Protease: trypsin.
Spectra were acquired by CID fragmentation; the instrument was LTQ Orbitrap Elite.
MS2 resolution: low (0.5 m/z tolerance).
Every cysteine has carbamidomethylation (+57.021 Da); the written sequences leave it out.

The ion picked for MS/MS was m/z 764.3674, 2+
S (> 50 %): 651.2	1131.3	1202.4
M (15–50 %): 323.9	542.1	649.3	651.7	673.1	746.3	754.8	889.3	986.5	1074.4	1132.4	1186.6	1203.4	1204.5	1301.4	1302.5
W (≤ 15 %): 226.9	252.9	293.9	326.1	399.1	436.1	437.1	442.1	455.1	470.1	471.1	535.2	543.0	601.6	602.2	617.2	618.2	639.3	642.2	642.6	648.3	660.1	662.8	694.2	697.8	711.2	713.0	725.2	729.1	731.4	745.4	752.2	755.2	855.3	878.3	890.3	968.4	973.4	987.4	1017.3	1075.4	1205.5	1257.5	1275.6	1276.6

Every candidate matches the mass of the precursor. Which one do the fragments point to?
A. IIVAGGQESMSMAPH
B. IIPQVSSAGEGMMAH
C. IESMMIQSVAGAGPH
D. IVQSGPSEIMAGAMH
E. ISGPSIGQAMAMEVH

Candidate A: IIVAGGQESMSMAPH. The matched b and y ions number 20 for A, 7 for B, 2 for C, 1 for D and 2 for E.

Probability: 99%
Fragment matches: 323.9 y3, 326.1 b3, 436.1 y8-H2O²⁺ or b5-H2O, 455.1 y4, 542.1 y5, 543.0 y5 M+1, 601.6 y12²⁺, 639.3 b7, 651.2 y13²⁺, 673.1 y6, 755.2 p-H2O²⁺, 855.3 b9, 889.3 y8, 968.4 b10-H2O, 986.5 b10, 987.4 b10 M+1, 1017.3 y9, 1074.4 y10, 1075.4 y10 M+1, 1131.3 y11, 1132.4 y11 M+1, 1202.4 y12, 1203.4 y12 M+1, 1257.5 b13-H2O, 1275.6 b13, 1276.6 b13 M+1, 1301.4 y13, 1302.5 y13 M+1